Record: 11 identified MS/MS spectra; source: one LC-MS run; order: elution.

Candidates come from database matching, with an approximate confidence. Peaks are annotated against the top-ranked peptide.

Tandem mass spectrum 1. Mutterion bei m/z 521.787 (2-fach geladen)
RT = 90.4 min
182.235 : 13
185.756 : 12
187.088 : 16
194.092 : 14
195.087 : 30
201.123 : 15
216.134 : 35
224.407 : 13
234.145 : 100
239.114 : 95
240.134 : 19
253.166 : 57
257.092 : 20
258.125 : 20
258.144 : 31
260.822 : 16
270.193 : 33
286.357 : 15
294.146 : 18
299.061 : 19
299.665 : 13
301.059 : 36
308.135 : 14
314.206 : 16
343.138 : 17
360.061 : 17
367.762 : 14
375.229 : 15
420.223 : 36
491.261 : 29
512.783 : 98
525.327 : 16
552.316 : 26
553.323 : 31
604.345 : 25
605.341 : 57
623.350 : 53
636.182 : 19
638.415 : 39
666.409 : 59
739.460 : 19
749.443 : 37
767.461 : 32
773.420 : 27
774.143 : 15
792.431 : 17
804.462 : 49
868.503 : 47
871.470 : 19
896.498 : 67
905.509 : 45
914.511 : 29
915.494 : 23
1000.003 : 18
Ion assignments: [(216.134, "y2-H2O"), (234.145, "y2"), (239.114, "b2"), (308.135, "b3-H2O"), (314.206, "int. SII"), (420.223, "y3"), (491.261, "y4"), (512.783, "precursor-H2O 2+"), (552.316, "b5"), (604.345, "y5"), (605.341, "b6-H2O"), (623.350, "b6"), (804.462, "y7"), (905.509, "y8")]
Shortlist: {"HTSIIAWSK": "99%"}

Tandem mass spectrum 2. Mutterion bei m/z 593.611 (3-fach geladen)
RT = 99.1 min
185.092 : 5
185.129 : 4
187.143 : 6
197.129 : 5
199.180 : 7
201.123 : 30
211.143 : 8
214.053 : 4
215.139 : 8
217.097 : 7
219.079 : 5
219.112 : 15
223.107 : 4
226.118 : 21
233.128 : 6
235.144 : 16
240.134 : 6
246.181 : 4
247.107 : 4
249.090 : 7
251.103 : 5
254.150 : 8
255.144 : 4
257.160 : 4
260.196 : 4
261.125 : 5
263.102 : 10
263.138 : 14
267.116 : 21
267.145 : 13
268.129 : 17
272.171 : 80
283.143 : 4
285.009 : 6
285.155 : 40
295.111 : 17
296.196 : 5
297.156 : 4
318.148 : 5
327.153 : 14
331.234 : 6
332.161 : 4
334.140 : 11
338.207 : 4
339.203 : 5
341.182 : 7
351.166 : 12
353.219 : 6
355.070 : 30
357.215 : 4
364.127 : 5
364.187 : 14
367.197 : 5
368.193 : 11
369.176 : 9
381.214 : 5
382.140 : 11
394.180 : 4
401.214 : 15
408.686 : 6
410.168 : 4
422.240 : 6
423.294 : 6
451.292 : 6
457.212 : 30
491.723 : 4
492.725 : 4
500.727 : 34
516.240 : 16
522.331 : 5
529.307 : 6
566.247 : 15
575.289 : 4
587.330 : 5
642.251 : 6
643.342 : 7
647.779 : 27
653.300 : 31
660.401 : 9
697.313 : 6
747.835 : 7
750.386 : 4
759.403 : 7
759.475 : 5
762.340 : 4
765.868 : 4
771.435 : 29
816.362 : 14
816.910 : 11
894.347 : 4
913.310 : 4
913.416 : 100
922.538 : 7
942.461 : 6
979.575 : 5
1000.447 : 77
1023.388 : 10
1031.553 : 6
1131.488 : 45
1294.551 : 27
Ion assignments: [(185.092, "int. SP"), (187.143, "int. LT-CO"), (197.129, "int. LT-H2O"), (201.123, "int. TV"), (215.139, "int. LT"), (219.079, "int. MS"), (233.128, "int. PY-CO"), (235.144, "int. VY-CO"), (255.144, "y2-NH3"), (257.160, "a3"), (261.125, "int. PY"), (263.138, "int. VY"), (267.116, "int. YM-CO"), (267.145, "b3-H2O"), (268.129, "b3-NH3"), (272.171, "y2"), (285.155, "b3"), (295.111, "int. YM"), (318.148, "y5-H2O 2+"), (327.153, "y5 2+"), (364.187, "int. TVY"), (368.193, "b4-H2O"), (369.176, "b4-NH3"), (382.140, "int. YMS"), (394.180, "int. VYM"), (401.214, "y3"), (408.686, "y6 2+"), (457.212, "y7 2+"), (491.723, "y8-H2O 2+"), (500.727, "y8 2+"), (516.240, "y4"), (566.247, "y9 2+"), (642.251, "int. PYHDE"), (647.779, "y10 2+"), (653.300, "y5"), (697.313, "y11 2+"), (747.835, "y12 2+"), (816.362, "y6"), (913.416, "y7"), (1000.447, "y8"), (1131.488, "y9"), (1294.551, "y10")]
Shortlist: {"NGLTVYMSPYHDEPR": "99%"}

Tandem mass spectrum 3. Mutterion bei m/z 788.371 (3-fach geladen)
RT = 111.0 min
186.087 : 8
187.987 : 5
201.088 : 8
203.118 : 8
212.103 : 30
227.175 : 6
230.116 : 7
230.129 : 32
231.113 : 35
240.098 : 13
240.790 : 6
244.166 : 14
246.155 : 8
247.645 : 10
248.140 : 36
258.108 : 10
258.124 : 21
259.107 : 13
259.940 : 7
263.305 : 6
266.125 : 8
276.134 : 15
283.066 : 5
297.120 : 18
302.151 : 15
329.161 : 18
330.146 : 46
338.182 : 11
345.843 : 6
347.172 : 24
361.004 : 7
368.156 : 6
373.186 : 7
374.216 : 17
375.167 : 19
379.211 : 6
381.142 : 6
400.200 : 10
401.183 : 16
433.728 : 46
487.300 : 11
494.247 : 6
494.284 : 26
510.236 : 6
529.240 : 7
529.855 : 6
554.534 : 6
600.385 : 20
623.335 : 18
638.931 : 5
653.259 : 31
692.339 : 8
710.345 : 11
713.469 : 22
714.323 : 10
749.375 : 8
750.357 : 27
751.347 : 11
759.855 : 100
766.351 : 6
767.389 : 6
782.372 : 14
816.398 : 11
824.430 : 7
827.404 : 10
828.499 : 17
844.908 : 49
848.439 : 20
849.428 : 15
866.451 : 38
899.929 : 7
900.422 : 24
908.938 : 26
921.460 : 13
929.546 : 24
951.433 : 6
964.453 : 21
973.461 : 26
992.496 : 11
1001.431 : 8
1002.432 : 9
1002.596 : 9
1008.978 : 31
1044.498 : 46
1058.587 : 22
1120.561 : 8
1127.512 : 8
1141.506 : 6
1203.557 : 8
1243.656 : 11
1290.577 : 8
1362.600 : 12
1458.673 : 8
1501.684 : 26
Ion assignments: [(186.087, "int. QG"), (201.088, "int. AE"), (212.103, "int. PN"), (230.116, "int. EQ-CO"), (240.098, "int. EQ-H2O"), (247.645, "y3 2+"), (248.140, "a2"), (258.108, "int. EQ"), (258.124, "b2-H2O"), (259.107, "b2-NH3"), (276.134, "b2"), (329.161, "b3-H2O"), (330.146, "b3-NH3"), (338.182, "y2"), (347.172, "b3"), (373.186, "int. TDR"), (375.167, "int. PNY"), (400.200, "b4-H2O"), (401.183, "b4-NH3"), (433.728, "y7 2+"), (494.284, "y3"), (529.240, "b5-H2O"), (653.259, "int. PNYYD"), (714.323, "b7-H2O"), (749.375, "y6-H2O"), (750.357, "y6-NH3"), (751.347, "y12-NH3 2+"), (759.855, "y12 2+"), (767.389, "y6"), (782.372, "precursor-H2O 3+"), (816.398, "y13 2+"), (827.404, "b8-H2O"), (844.908, "y14 2+"), (848.439, "y7-H2O"), (849.428, "y7-NH3"), (866.451, "y7"), (899.929, "y15-H2O 2+"), (900.422, "y15-NH3 2+"), (908.938, "y15 2+"), (964.453, "y8-NH3"), (973.461, "y16 2+"), (1008.978, "y17 2+"), (1044.498, "y18 2+"), (1127.512, "y9-NH3"), (1290.577, "y10-NH3"), (1501.684, "y12-NH3")]
Shortlist: {"QFAAEQGLPNYYDVGTDRYR": "99%"}
Looks chimeric with: IMIHQPSGGAQGQETDILIQAR/3 at m/z 788.41, with y2 246.155, y3 374.216, y4 487.300, y5 600.385, b5 623.335, y6 713.469, y7 828.499, b9 921.460, y8 929.546, b10 992.496, y9 1058.587, b11 1120.561

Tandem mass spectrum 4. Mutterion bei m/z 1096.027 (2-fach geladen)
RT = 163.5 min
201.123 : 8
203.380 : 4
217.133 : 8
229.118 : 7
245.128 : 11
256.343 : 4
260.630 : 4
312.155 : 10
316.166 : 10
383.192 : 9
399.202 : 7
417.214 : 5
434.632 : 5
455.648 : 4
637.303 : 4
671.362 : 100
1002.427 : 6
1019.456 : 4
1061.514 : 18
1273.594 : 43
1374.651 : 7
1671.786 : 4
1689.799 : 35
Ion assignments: [(201.123, "a2"), (217.133, "int. PF-CO"), (229.118, "b2"), (245.128, "int. PF"), (312.155, "b3-H2O"), (316.166, "int. PFA"), (383.192, "b4-H2O"), (417.214, "int. ATPF"), (637.303, "y12 2+"), (671.362, "y6"), (1061.514, "y10"), (1273.594, "y12"), (1374.651, "y13"), (1671.786, "y16-H2O"), (1689.799, "y16")]
Shortlist: {"DLTATPFATPDGFADPAAAWR": "90%"}

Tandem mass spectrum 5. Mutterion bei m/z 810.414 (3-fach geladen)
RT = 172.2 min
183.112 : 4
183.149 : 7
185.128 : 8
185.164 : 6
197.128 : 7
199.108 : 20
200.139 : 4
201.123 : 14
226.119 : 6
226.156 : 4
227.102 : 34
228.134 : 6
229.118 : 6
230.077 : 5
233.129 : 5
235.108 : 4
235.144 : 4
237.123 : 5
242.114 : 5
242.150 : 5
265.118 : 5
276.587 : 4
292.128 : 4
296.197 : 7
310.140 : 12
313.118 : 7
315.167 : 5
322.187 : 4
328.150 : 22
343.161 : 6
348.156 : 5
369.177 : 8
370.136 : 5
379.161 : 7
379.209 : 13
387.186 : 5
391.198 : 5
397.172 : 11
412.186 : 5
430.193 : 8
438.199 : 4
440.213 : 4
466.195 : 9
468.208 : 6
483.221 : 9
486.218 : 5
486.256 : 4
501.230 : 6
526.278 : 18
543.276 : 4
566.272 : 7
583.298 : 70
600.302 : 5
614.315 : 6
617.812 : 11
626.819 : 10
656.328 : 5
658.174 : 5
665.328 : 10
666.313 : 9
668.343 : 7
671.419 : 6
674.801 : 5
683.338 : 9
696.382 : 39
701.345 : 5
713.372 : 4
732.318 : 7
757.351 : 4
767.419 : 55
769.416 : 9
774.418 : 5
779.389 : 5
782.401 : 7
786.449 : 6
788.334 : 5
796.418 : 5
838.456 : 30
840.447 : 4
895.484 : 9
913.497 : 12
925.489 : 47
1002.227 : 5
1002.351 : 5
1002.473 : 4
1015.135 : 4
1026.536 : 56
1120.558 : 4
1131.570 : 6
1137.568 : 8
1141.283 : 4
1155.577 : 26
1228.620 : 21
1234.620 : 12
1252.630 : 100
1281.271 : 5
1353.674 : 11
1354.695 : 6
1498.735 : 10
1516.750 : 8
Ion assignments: [(183.112, "b2-H2O"), (185.128, "int. AL"), (199.108, "int. TP"), (200.139, "int. LN-CO"), (201.123, "b2"), (227.102, "int. PE"), (228.134, "int. LN"), (230.077, "int. ND"), (237.123, "int. YT-CO"), (242.150, "int. ALG"), (265.118, "int. YT"), (296.197, "b3-H2O"), (310.140, "int. TPE-H2O"), (315.167, "int. SLN"), (322.187, "y2"), (328.150, "int. TPE"), (343.161, "int. LND"), (379.209, "y3"), (387.186, "int. DASL"), (430.193, "int. SLND"), (486.218, "int. PETSA"), (526.278, "y4"), (543.276, "b5"), (566.272, "y5-NH3"), (583.298, "y5"), (614.315, "b6"), (617.812, "y12-H2O 2+"), (626.819, "y12 2+"), (668.343, "y13-H2O 2+"), (683.338, "b7-H2O"), (696.382, "y6"), (701.345, "b7"), (767.419, "y7"), (796.418, "b8-H2O"), (838.456, "y8"), (895.484, "b9-H2O"), (913.497, "b9"), (925.489, "y9"), (1026.536, "y10"), (1137.568, "y11-H2O"), (1155.577, "y11"), (1234.620, "y12-H2O"), (1252.630, "y12"), (1353.674, "y13"), (1498.735, "y14-H2O"), (1516.750, "y14")]
Shortlist: {"LSLNDASLVYTPETSAALGFGFR": "99%"}

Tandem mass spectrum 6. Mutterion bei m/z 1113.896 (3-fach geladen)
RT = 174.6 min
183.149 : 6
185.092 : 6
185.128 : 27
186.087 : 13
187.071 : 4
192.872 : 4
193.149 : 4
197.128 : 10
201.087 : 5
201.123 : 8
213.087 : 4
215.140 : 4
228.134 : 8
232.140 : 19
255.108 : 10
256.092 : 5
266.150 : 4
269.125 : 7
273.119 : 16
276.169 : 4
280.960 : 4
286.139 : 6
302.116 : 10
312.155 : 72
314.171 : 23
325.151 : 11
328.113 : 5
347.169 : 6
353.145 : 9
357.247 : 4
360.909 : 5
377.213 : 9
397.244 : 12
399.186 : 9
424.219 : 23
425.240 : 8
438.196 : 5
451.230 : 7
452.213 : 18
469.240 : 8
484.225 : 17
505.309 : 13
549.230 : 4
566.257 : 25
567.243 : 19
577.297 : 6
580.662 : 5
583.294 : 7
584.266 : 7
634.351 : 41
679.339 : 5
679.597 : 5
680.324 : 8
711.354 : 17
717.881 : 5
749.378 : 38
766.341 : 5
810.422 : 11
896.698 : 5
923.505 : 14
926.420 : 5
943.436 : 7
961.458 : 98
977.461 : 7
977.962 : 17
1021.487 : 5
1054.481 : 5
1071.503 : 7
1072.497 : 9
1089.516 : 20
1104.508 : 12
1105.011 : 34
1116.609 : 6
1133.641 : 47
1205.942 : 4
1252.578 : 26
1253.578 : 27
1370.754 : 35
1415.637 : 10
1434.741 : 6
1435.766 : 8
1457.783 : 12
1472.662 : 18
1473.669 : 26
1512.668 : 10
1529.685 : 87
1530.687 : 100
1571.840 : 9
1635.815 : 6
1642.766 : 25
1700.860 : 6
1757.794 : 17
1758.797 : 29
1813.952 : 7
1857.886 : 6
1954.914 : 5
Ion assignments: [(185.128, "b2"), (232.140, "y2"), (314.171, "b3"), (347.169, "y3"), (484.225, "y4"), (583.294, "y5"), (711.354, "y6"), (717.881, "y13 2+"), (810.422, "y7"), (923.505, "y8"), (1104.508, "b11-NH3"), (1116.609, "y10-NH3"), (1133.641, "y10"), (1370.754, "y13-CH4SO"), (1434.741, "y13"), (1457.783, "y14-CH4SO"), (1635.815, "y15"), (1700.860, "y16-CH4SO"), (1813.952, "y17-CH4SO")]
Shortlist: {"LAEMGFSVGQTIEVIENSPGM[Oxidation]PLLVQVHDGR": "90%"}

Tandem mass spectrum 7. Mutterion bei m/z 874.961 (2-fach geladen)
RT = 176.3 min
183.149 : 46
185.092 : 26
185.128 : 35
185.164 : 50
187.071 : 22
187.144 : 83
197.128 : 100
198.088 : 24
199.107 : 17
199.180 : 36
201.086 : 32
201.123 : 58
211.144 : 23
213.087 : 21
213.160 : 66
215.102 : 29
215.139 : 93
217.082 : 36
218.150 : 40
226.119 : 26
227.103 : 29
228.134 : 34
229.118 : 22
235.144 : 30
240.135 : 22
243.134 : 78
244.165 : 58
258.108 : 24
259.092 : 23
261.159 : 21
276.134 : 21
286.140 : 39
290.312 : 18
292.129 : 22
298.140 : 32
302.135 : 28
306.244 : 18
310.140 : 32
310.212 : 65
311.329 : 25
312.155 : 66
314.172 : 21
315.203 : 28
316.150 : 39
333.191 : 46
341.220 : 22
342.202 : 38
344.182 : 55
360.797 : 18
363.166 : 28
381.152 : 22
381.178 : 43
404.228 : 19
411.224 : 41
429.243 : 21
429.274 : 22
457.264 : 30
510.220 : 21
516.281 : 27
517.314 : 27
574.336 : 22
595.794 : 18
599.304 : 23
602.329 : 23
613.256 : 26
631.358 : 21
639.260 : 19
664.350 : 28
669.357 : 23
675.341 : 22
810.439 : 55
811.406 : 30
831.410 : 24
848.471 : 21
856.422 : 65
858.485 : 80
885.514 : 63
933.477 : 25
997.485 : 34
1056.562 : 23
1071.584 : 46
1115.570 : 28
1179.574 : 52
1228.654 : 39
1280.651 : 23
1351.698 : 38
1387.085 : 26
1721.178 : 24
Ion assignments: [(187.144, "a2"), (197.128, "b2-H2O"), (201.123, "y2-NH3"), (215.139, "b2"), (218.150, "y2"), (310.212, "b3-H2O"), (429.274, "a4"), (457.264, "b4"), (517.314, "y4"), (664.350, "y5"), (848.471, "y7"), (1115.570, "y10-CH4SO"), (1179.574, "y10"), (1228.654, "y11-CH4SO")]
Shortlist: {"ITLEISDEALM[Oxidation]WLAK": "99%"}

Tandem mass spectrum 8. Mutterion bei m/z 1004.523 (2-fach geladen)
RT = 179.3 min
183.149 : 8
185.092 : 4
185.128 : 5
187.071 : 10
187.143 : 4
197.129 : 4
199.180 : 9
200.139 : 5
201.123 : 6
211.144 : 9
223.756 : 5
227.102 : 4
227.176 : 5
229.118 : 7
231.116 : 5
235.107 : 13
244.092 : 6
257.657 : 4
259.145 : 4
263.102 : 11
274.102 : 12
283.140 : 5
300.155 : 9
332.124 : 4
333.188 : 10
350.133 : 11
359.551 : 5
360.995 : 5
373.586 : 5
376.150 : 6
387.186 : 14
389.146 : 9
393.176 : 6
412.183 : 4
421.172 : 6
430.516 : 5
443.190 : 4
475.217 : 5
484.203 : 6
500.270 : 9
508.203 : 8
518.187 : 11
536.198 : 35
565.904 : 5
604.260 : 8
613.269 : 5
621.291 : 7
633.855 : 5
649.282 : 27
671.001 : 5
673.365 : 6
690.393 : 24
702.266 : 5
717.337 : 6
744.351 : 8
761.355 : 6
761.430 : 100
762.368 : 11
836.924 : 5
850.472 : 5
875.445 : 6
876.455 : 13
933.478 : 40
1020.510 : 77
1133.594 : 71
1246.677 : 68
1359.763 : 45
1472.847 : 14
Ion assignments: [(183.149, "int. PL-CO"), (187.071, "int. GE"), (199.180, "int. II-CO"), (201.123, "int. LS"), (211.144, "int. PL"), (227.176, "int. II"), (235.107, "a2"), (244.092, "int. GDA"), (263.102, "b2"), (274.102, "int. SGE"), (300.155, "int. GEI"), (332.124, "b3-H2O"), (333.188, "y3"), (350.133, "b3"), (387.186, "int. SGEI"), (389.146, "b4-H2O"), (421.172, "int. FSGE"), (508.203, "a5"), (518.187, "b5-H2O"), (536.198, "b5"), (621.291, "a6"), (649.282, "b6"), (673.365, "y6-NH3"), (690.393, "y6"), (744.351, "b7-H2O"), (761.430, "y7"), (762.368, "b7"), (875.445, "b8"), (876.455, "y8"), (933.478, "y9"), (1020.510, "y10"), (1133.594, "y11"), (1246.677, "y12"), (1359.763, "y13"), (1472.847, "y14")]
Shortlist: {"DFSGEIIILSGDAPLFTGR": "99%"}

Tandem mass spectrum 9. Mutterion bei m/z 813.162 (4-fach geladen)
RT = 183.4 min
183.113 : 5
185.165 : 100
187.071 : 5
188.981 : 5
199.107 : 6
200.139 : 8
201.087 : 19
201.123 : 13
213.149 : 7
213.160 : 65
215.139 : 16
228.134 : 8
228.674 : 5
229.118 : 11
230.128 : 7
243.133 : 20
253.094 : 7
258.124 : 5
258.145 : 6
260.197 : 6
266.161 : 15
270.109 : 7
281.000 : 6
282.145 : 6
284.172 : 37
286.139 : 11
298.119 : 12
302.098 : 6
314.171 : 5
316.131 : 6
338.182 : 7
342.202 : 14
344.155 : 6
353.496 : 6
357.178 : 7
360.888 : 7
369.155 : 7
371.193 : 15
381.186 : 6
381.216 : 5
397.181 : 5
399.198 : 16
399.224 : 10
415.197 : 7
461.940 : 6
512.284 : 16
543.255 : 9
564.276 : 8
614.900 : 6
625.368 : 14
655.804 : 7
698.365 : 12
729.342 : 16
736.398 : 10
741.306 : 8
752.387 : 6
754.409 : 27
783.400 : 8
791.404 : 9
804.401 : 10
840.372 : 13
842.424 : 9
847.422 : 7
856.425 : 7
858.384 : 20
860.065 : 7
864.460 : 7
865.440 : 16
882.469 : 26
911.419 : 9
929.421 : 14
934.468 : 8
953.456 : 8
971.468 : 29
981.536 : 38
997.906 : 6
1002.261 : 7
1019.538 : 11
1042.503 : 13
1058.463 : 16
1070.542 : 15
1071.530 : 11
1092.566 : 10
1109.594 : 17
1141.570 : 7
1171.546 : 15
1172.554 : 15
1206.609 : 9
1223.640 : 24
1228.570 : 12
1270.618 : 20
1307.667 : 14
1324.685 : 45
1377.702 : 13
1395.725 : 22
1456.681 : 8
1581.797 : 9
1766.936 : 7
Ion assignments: [(185.165, "a2"), (187.071, "int. AD"), (200.139, "int. QV-CO"), (201.087, "int. EA"), (201.123, "int. EV-CO"), (213.160, "b2"), (215.139, "int. LE-CO"), (228.134, "int. QV"), (229.118, "int. EV"), (230.128, "int. WA-CO"), (243.133, "int. LE"), (253.094, "int. DH"), (258.124, "int. WA"), (258.145, "int. KE"), (266.161, "y2-H2O"), (284.172, "y2"), (286.139, "int. GVE"), (298.119, "int. EW-H2O"), (302.098, "int. ADD"), (314.171, "int. LEA"), (316.131, "int. EW"), (342.202, "b3"), (344.155, "int. TNQ"), (357.178, "int. VQE"), (371.193, "int. QEL"), (381.186, "y3-H2O"), (399.198, "y3"), (399.224, "int. EIGV"), (415.197, "int. VEW"), (512.284, "y4"), (625.368, "y5"), (698.365, "y12 2+"), (736.398, "y6-H2O"), (754.409, "y6"), (791.404, "y13 2+"), (842.424, "b8"), (864.460, "y7-H2O"), (865.440, "y7-NH3"), (882.469, "y7"), (953.456, "b9-H2O"), (971.468, "b9"), (981.536, "y8"), (1070.542, "b10"), (1092.566, "y9-NH3"), (1109.594, "y9"), (1141.570, "b11"), (1206.609, "y10-NH3"), (1223.640, "y10"), (1270.618, "b12"), (1307.667, "y11-NH3"), (1324.685, "y11"), (1377.702, "y12-H2O"), (1395.725, "y12"), (1581.797, "y13")]
Shortlist: {"VLEAADDKEVAEIGVEWATNQVQELLDHK": "99%"}

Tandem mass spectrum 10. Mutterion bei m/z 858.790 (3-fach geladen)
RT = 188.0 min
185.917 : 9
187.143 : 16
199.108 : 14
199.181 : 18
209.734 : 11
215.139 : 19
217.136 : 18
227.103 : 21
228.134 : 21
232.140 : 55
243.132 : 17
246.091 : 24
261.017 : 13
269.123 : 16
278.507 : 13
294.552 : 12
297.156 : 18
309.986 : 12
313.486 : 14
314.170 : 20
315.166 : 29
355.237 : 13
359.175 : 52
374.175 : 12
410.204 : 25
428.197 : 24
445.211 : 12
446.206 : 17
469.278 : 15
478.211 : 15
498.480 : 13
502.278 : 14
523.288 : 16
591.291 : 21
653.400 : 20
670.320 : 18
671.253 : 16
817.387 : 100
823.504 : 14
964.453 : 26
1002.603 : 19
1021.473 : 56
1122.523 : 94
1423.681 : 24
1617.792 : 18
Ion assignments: [(187.143, "int. TI-CO"), (199.108, "int. PE-CO"), (199.181, "a2"), (215.139, "int. TI"), (227.103, "int. PE"), (232.140, "y2"), (243.132, "int. EI"), (355.237, "b3"), (374.175, "int. EIM"), (478.211, "y4"), (523.288, "b6-NH3"), (591.291, "y5"), (653.400, "b7"), (817.387, "y7"), (823.504, "b9"), (964.453, "y8"), (1021.473, "y9"), (1122.523, "y10"), (1423.681, "y13")]
Shortlist: {"LLQGAGIVAQSISTITGFPEIMDGR": "90%"}

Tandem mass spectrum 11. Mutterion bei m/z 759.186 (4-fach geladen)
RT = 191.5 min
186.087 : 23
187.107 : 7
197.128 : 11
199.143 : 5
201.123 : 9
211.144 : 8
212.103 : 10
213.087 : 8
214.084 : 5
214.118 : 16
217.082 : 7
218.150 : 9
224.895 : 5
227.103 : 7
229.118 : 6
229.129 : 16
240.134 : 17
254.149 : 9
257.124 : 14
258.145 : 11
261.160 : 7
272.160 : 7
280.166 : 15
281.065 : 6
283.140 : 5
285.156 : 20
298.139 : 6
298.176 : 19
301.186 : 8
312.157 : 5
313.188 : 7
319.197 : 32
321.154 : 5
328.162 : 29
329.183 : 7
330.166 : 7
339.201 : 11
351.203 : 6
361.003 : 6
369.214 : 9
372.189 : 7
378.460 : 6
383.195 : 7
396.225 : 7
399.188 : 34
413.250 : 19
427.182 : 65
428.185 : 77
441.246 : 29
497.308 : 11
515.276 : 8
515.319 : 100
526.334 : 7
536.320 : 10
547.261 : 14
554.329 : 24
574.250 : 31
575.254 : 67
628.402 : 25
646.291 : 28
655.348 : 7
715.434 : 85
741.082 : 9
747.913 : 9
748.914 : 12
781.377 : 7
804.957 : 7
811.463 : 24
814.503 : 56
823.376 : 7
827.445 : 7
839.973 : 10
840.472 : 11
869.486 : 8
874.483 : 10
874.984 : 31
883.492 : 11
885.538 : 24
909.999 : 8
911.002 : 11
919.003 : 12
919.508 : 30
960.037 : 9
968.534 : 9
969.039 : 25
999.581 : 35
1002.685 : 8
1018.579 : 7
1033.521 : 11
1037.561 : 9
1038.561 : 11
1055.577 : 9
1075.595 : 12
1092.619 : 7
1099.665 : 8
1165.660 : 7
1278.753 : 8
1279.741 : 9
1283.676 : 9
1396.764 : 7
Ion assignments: [(186.087, "b3"), (187.107, "int. VS"), (197.128, "int. PV"), (199.143, "int. VV"), (201.123, "y2-NH3"), (211.144, "int. LP"), (214.118, "int. VN"), (217.082, "int. SE"), (218.150, "y2"), (227.103, "int. EP"), (229.129, "a4"), (240.134, "int. KE-H2O"), (254.149, "int. IAS-H2O"), (257.124, "b4"), (258.145, "int. KE"), (272.160, "int. IAS"), (280.166, "int. SLP-H2O"), (285.156, "int. VNA"), (298.176, "int. SLP"), (301.186, "y3-H2O"), (312.157, "int. LSE-H2O"), (313.188, "int. VVN"), (319.197, "y3"), (328.162, "b5"), (329.183, "int. ASAV"), (330.166, "int. LSE"), (369.214, "int. PVTA"), (372.189, "int. NAVS"), (413.250, "a6"), (441.246, "b6"), (497.308, "y5-H2O"), (515.319, "y5"), (526.334, "a7"), (536.320, "b7-H2O"), (554.329, "b7"), (628.402, "y6"), (715.434, "y7"), (747.913, "b15 2+"), (811.463, "b9"), (814.503, "y8"), (839.973, "b17 2+"), (840.472, "b26 3+"), (869.486, "y18-H2O 2+"), (874.483, "b18-H2O 2+"), (883.492, "b18 2+"), (885.538, "y9"), (909.999, "b19-H2O 2+"), (919.003, "b19 2+"), (968.534, "b20 2+"), (999.581, "y10"), (1037.561, "b11"), (1038.561, "b11 M+1"), (1165.660, "b12")]
Shortlist: {"GAGAALLKEPEKLSEIASAVVNAVSLPVTAK": "99%"}

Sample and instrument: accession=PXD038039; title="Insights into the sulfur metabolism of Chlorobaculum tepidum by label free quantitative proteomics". The sample is from Chlorobaculum tepidum TLS. The sample was digested using trypsin. Fragment ions were generated by HCD.